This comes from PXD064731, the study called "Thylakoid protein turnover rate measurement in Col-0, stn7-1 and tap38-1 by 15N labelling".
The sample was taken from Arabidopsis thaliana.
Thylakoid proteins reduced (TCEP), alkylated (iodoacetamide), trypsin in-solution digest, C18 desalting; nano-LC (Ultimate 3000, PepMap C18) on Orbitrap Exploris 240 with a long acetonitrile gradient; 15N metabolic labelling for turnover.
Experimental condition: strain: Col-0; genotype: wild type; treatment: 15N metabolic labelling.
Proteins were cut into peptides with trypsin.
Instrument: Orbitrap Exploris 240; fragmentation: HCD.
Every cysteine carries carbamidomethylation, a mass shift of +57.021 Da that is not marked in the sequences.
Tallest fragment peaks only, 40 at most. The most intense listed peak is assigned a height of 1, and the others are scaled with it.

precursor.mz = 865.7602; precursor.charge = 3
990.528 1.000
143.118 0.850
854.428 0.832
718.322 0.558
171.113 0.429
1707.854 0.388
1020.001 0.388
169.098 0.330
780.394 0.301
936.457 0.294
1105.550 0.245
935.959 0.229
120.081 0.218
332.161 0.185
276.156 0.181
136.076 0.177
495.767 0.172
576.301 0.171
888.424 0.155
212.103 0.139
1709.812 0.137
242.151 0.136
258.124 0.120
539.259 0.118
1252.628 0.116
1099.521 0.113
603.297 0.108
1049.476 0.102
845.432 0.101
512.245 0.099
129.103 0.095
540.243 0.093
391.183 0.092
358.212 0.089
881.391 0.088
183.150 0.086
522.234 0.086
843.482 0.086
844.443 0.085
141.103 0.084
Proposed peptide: GLAGSGNPAYPGGPFFN[Deamidated]PLGFGKDEK
Estimated confidence: high
Mods: deamidation on N17
Monoisotopic mass: 2594.2442 Da
Precursor error: +5.6 ppm
Backbone bonds with an ion: 13 of 25
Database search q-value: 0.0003
Source protein: Photosystem I chlorophyll a/b-binding protein 3-1, chloroplastic (LHCA3, Q9SY97)
Protein positions: 191-216
Observed mass: 2594.259 Da
Stretches of unproven order: G1-L2, G4-N7, P8-A9, P11-G13, P14-F15, P18-L19, G20-F21, G22-K23, E25-K26
Peak assignments:
- immonium F, 120.081
- y1-H2O, 129.103
- immonium Y, 136.076
- PA-CO internal, 141.103
- a2, 143.118
- PA internal, 169.098
- b2, 171.113
- NP internal, 212.103
- b3, 242.151
- y2, 276.156
- PAY internal, 332.161
- y3, 391.183
- y9^2+, 495.767
- b7-H2O, 539.259
- b7-NH3, 540.243
- y5, 576.301
- PGGPFF internal, 603.297
- y7, 780.394
- y16^2+, 854.428
- b10, 888.424
- y17^2+, 935.959
- y17^2+ isotope, 936.457
- y9, 990.528
- y19^2+, 1020.001
- b13, 1099.521
- y10, 1105.550
- y11, 1252.628
- y16, 1707.854